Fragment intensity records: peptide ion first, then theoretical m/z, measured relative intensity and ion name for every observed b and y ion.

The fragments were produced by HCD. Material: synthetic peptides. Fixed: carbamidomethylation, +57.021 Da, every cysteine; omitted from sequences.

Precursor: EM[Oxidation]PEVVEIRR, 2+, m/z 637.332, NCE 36
* {175.12, 100} "y1"
* {277.09, 13} "b2"
* {336.71, 2} "y5^2+"
* {386.25, 12} "y6^2+"
* {444.30, 12} "y3"
* {450.77, 3} "y7^2+"
* {499.29, 90} "y8^2+"
* {572.81, 7} "y9^2+"
* {573.35, 17} "y4"
* {672.42, 12} "y5"
* {771.48, 10} "y6"
* {900.53, 3} "y7"
* {997.58, 21} "y8"

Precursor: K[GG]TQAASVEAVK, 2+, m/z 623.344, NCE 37
* {147.11, 82} "y1"
* {246.18, 48} "y2"
* {317.22, 63} "y3"
* {344.19, 39} "b2"
* {446.26, 62} "y4"
* {472.25, 22} "b3"
* {543.29, 13} "b4"
* {545.33, 23} "y5"
* {614.33, 15} "b5"
* {632.36, 53} "y6"
* {701.36, 18} "b6"
* {703.40, 77} "y7"
* {774.44, 100} "y8"
* {902.49, 98} "y9"
* {929.47, 21} "b8"
* {1000.51, 15} "b9"
* {1003.54, 79} "y10"

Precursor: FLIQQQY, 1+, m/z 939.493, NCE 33
* {182.08, 17} "y1"
* {261.16, 100} "b2"
* {310.14, 14} "y2"
* {374.24, 21} "b3"
* {438.20, 6} "y3"
* {502.30, 17} "b4"
* {566.26, 3} "y4"
* {630.36, 11} "b5"
* {758.42, 2} "b6"

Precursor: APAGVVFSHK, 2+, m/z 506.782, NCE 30
* {147.11, 5} "y1"
* {169.10, 31} "b2"
* {240.13, 12} "b3"
* {284.17, 5} "y2"
* {297.16, 6} "b4"
* {371.20, 6} "y3"
* {387.22, 3} "y7^2+"
* {396.22, 7} "b5"
* {422.74, 5} "y8^2+"
* {471.26, 100} "y9^2+"
* {518.27, 12} "y4"
* {617.34, 27} "y5"
* {716.41, 8} "y6"
* {773.43, 35} "y7"
* {844.47, 50} "y8"
* {866.45, 2} "b9"
* {941.52, 5} "y9"

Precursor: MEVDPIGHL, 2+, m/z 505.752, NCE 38
* {132.10, 22} "y1"
* {261.09, 96} "b2"
* {268.66, 13} "y5^2+"
* {269.16, 78} "y2"
* {326.18, 89} "y3"
* {360.16, 5} "b3"
* {439.27, 16} "y4"
* {475.19, 3} "b4"
* {536.32, 100} "y5"
* {651.35, 22} "y6"
* {750.41, 13} "y7"
* {879.46, 7} "y8"

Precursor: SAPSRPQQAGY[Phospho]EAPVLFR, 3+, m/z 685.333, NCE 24
* {159.08, 16} "b2"
* {316.20, 9} "y5^2+"
* {322.19, 2} "y2"
* {435.27, 2} "y3"
* {462.24, 2} "b9^2+"
* {490.75, 2} "b10^2+"
* {499.26, 5} "b5"
* {566.27, 9} "y9^2+"
* {601.78, 7} "y10^2+"
* {612.26, 9} "b11^2+"
* {631.39, 49} "y5"
* {665.81, 2} "y11^2+"
* {676.79, 12} "b12^2+"
* {702.43, 12} "y6"
* {712.30, 9} "b13^2+"
* {724.37, 2} "b7"
* {778.37, 14} "y13^2+"
* {831.47, 12} "y7"
* {852.43, 5} "b8"
* {856.42, 2} "y14^2+"
* {899.94, 12} "y15^2+"
* {923.47, 7} "b9"
* {940.44, 2} "b17^2+"
* {948.46, 100} "y16^2+"
* {1074.50, 5} "y8"
* {1131.52, 9} "y9"

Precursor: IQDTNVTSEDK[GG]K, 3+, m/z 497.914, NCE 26
* {147.11, 4} "y1"
* {195.13, 2} "y2^2+"
* {242.15, 15} "b2"
* {317.16, 1} "y4^2+"
* {357.18, 4} "b3"
* {360.68, 14} "y5^2+"
* {389.25, 10} "y2"
* {411.20, 17} "y6^2+"
* {458.22, 4} "b4"
* {460.74, 2} "y7^2+"
* {504.28, 25} "y3"
* {517.76, 1} "y8^2+"
* {568.28, 1} "y9^2+"
* {572.27, 49} "b5"
* {625.80, 11} "y10^2+"
* {633.32, 27} "y4"
* {671.34, 37} "b6"
* {673.32, 3} "b11^2+"
* {689.83, 15} "y11^2+"
* {720.35, 100} "y5"
* {772.38, 3} "b7"
* {821.40, 55} "y6"
* {859.42, 1} "b8"
* {920.47, 3} "y7"

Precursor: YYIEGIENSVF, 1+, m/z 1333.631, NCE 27
* {166.09, 2} "y1"
* {265.15, 2} "y2"
* {327.13, 52} "b2"
* {352.19, 2} "y3"
* {440.22, 31} "b3"
* {466.23, 4} "y4"
* {569.26, 32} "b4"
* {595.27, 11} "y5"
* {626.28, 100} "b5"
* {739.37, 82} "b6"
* {765.38, 7} "y7"
* {868.41, 44} "b7"
* {894.42, 12} "y8"
* {982.45, 23} "b8"
* {1007.50, 13} "y9"
* {1069.48, 48} "b9"
* {1168.55, 14} "b10"

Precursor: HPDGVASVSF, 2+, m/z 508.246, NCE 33
* {166.09, 100} "y1"
* {235.12, 26} "b2"
* {253.12, 74} "y2"
* {332.66, 3} "b7^2+"
* {350.15, 2} "b3"
* {407.17, 3} "b4"
* {506.24, 10} "b5"
* {577.27, 20} "b6"
* {664.30, 39} "b7"
* {763.37, 21} "b8"
* {850.41, 11} "b9"

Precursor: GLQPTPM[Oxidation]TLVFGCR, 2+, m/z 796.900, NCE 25
* {171.11, 25} "b2"
* {175.12, 6} "y1"
* {299.17, 49} "b3"
* {392.17, 12} "y3"
* {396.22, 2} "b4"
* {497.27, 9} "b5"
* {539.24, 20} "y4"
* {548.77, 51} "y9^2+"
* {599.29, 4} "y10^2+"
* {638.31, 12} "y5"
* {647.82, 100} "y11^2+"
* {711.85, 23} "y12^2+"
* {751.39, 5} "y6"
* {768.39, 1} "y13^2+"
* {852.44, 5} "y7"
* {1096.53, 38} "y9"
* {1197.58, 4} "y10"
* {1201.63, 2} "b11"
* {1294.63, 78} "y11"

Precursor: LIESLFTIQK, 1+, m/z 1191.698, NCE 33
* {147.11, 5} "y1"
* {227.18, 37} "b2"
* {275.17, 39} "y2"
* {356.22, 30} "b3"
* {388.26, 38} "y3"
* {443.25, 71} "b4"
* {489.30, 100} "y4"
* {556.33, 44} "b5"
* {636.37, 82} "y5"
* {703.40, 28} "b6"
* {749.46, 19} "y6"
* {804.45, 41} "b7"
* {836.49, 32} "y7"
* {917.53, 7} "b8"
* {965.53, 19} "y8"
* {1045.59, 4} "b9"
* {1078.61, 3} "y9"

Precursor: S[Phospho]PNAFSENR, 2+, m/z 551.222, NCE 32
* {175.12, 6} "y1"
* {265.06, 6} "b2"
* {289.16, 14} "y2"
* {379.10, 5} "b3"
* {418.20, 6} "y3"
* {450.14, 3} "b4"
* {467.72, 9} "y8^2+"
* {505.24, 38} "y4"
* {652.30, 48} "y5"
* {723.34, 100} "y6"
* {837.38, 17} "y7"
* {934.44, 2} "y8"

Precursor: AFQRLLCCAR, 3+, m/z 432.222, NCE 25
* {175.12, 1} "y1"
* {219.11, 5} "b2"
* {283.61, 2} "y4^2+"
* {406.19, 5} "y3"
* {474.75, 10} "y7^2+"
* {503.27, 2} "b4"
* {538.78, 100} "y8^2+"
* {566.22, 12} "y4"
* {612.31, 26} "y9^2+"
* {616.36, 4} "b5"
* {679.30, 2} "y5"
* {729.44, 1} "b6"

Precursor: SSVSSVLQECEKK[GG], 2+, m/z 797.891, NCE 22
* {175.07, 3} "b2"
* {261.16, 27} "y1"
* {274.14, 9} "b3"
* {361.17, 17} "b4"
* {389.25, 19} "y2"
* {448.20, 7} "b5"
* {518.29, 9} "y3"
* {547.27, 14} "b6"
* {574.29, 6} "y8^2+"
* {617.81, 12} "y9^2+"
* {660.36, 11} "b7"
* {661.32, 47} "y10^2+"
* {678.32, 26} "y4"
* {710.86, 30} "y11^2+"
* {754.37, 3} "y12^2+"
* {788.41, 17} "b8"
* {807.37, 43} "y5"
* {917.46, 13} "b9"
* {935.43, 62} "y6"
* {1048.51, 100} "y7"
* {1147.58, 22} "y8"
* {1206.53, 9} "b11"
* {1234.61, 22} "y9"
* {1321.64, 25} "y10"
* {1334.63, 13} "b12"